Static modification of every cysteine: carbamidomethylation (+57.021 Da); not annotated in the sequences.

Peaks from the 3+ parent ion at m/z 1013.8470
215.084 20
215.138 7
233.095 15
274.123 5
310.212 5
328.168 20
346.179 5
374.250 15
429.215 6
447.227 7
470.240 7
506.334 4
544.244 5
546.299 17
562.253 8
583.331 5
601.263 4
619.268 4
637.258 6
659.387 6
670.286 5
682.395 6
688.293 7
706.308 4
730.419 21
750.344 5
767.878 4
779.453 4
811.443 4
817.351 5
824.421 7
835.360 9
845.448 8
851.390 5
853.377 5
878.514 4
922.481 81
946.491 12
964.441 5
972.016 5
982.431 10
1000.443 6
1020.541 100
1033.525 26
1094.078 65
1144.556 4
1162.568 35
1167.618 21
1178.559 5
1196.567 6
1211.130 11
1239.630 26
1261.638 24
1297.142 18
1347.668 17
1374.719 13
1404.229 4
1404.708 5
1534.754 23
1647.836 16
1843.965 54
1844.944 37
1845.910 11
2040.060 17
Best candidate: MTLTDGSFFPVPVLCLVESTDAIGDAKR
Conf.: 0.99
Could also be: none in contention
Modifications: only the fixed ones
Molecular formula: C134H215N33O43S2
Theoretical neutral mass: 3038.5093 Da
Bonds covered: 22 of 27
Observed mass: 3038.519 Da
Order taken from the database: M1-T2, P12-V13, G24-D25, A26-R28
Fragment annotation: y3 = 374.250 | y5 = 546.299 | y6 = 659.387 | y7 = 730.419 | y8 = 845.448 | y9 = 946.491 | y10 = 1033.525 | y11 = 1162.568 | y12 = 1261.638 | y13 = 1374.719 | y14 = 1534.754 | y14++ = 767.878 | y15 = 1647.836 | y15++ = 824.421 | y17 = 1843.965 | y17++ = 922.481 | y18++ = 972.016 | y19 = 2040.060 | y19++ = 1020.541 | y20++ = 1094.078 | y21++ = 1167.618 | y22++ = 1211.130 | y23++ = 1239.630 | y24++ = 1297.142 | y25++ = 1347.668 | y26++ = 1404.229 | b2 = 233.095 | b3 = 346.179 | b4 = 447.227 | b5 = 562.253 | b6 = 619.268 | b7 = 706.308 | b8 = 853.377 | b9 = 1000.443 | b11 = 1196.567 | y11-H2O = 1144.556 | b2-H2O = 215.084 | b3-H2O = 328.168 | b4-H2O = 429.215 | b5-H2O = 544.244 | b6-H2O = 601.263 | b7-H2O = 688.293 | b8-H2O = 835.360 | b9-H2O = 982.431 | b11-H2O = 1178.559 | int TL = 215.138 | int LC = 274.123 | int PVL = 310.212 | int PVLC = 470.240 | int PVPVL = 506.334 | int PVLCLV = 682.395

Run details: Sample conditions: organism: Loripes orbiculatus with symbionts (Candidatus Thiodiazotropha taylori, Shewanella sp.); material: gill tissue; setting: intertidal seagrass sediment. Digestion protease: trypsin. Run on Q Exactive HF, fragmented with HCD.